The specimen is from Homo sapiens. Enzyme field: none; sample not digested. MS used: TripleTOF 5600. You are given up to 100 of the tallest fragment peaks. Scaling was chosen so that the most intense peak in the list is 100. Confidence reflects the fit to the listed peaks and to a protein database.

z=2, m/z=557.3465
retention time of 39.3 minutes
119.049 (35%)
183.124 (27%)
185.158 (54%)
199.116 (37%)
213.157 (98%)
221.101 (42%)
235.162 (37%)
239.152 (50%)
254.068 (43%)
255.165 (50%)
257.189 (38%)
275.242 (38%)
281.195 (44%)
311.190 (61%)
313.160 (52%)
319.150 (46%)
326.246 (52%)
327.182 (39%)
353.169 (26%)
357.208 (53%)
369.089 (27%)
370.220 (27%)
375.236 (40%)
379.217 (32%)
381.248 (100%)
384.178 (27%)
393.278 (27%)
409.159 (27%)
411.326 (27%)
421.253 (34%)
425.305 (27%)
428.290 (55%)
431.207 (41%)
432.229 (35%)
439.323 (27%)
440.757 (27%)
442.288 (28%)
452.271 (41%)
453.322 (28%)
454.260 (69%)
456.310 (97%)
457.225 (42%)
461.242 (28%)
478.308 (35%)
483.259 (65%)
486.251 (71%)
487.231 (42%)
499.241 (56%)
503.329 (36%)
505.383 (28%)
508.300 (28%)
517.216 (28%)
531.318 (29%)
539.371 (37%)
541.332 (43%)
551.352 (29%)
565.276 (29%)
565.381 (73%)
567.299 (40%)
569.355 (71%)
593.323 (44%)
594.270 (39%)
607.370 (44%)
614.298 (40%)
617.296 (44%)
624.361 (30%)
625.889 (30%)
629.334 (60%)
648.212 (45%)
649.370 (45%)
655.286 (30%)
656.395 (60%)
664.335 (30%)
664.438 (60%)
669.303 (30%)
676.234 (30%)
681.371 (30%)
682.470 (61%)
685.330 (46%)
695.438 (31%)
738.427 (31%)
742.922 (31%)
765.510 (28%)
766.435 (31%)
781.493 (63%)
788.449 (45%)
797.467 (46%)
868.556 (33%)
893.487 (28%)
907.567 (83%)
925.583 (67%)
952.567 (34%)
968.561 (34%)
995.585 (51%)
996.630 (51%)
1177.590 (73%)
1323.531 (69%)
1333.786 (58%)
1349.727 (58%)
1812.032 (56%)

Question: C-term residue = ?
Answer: V (valine).

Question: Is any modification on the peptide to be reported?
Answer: No, there is none to report.

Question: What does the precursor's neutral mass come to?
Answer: From (m/z − 1.00728) × 2 we get 1112.678 Da.

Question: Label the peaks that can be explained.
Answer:
y5 432.23
y6 531.32
y9 788.45
b2 213.16
b3 326.25
b4 439.32
b7 682.47
b8 781.49
b9 868.56
b10 925.58
b11 996.63
b6-H2O 565.38
b7-H2O 664.44
b10-H2O 907.57
a2 185.16

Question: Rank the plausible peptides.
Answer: LVLLGSVVSGAV
Reliability: 0.99